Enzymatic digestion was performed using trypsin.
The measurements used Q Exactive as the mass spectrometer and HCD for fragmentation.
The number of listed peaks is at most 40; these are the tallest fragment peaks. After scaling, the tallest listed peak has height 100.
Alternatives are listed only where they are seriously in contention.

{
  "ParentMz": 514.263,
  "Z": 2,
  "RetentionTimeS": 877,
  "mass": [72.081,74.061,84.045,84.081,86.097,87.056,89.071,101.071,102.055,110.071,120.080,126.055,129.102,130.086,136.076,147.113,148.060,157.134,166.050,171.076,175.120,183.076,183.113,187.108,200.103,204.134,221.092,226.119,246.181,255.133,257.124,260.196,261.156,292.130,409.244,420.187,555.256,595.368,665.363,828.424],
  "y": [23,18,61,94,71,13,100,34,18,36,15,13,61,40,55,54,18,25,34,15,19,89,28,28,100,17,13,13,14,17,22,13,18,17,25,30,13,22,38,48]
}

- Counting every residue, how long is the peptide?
  Peptide length = 9 residues.

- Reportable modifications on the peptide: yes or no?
  No, nothing to report.

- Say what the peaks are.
  immonium V 72.081
immonium Q-NH3 84.045
immonium K-NH3 84.081
immonium Q 101.071
y1-H2O 129.102
y1-NH3 130.086
immonium Y 136.076
y1 147.113
b2-NH3 183.076
b2 200.103
y2 246.181
int GAQ 257.124
int YGA 292.130
y3 409.244
b4 420.187
y6 665.363
y7 828.424

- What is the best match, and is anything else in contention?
  AQYGAQYVK - very high, 99%

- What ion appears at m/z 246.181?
  m/z 246.181 = y2; the last 2 residues (VK), charge 1+.